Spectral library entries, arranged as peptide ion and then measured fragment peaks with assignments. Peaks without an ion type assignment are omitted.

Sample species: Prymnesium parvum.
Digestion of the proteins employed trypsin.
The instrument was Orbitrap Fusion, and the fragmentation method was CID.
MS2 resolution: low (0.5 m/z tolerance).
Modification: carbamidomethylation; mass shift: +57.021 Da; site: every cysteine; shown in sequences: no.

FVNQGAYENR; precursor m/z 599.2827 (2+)
175.20; 6 [y1]
219.23; 24 [a2]
229.06; 6 [b2-H2O]
247.11; 29 [b2]
272.08; 7 [y2-NH3]
289.15; 15 [y2]
361.21; 14 [b3]
418.29; 23 [y3]
476.32; 54 [y8^2]
489.26; 31 [b4]
490.26; 6 [b4 13C]
529.34; 8 [b5-NH3]
546.24; 12 [b5]
581.33; 100 [y4]
590.75; 63 [prec-H2O^2]
617.26; 8 [b6]
652.36; 18 [y5]
653.36; 6 [y5 13C]
709.38; 75 [y6]
710.34; 33 [y6 13C]
763.37; 9 [b7-NH3]
837.37; 17 [y7]
838.43; 7 [y7 13C]
909.43; 8 [b8]
951.43; 62 [y8]
952.39; 22 [y8 13C]
Match confidence: very strong

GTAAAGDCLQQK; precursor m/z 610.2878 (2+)
212.10; 12 [b3-H2O]
258.15; 7 [y2-NH3]
273.11; 13 [a4]
275.16; 10 [y2]
301.18; 9 [b4]
354.20; 35 [b5-H2O]
372.15; 40 [b5]
386.29; 7 [y3-NH3]
403.24; 15 [y3]
411.12; 16 [b6-H2O]
429.22; 8 [b6]
516.35; 9 [y4]
531.25; 7 [y10^2]
601.30; 77 [prec-H2O^2]
791.56; 14 [y6]
817.53; 8 [b9]
848.42; 100 [y7]
919.39; 24 [y8]
945.24; 12 [b10]
990.35; 9 [y9]
1073.53; 18 [b11]
Match confidence: very strong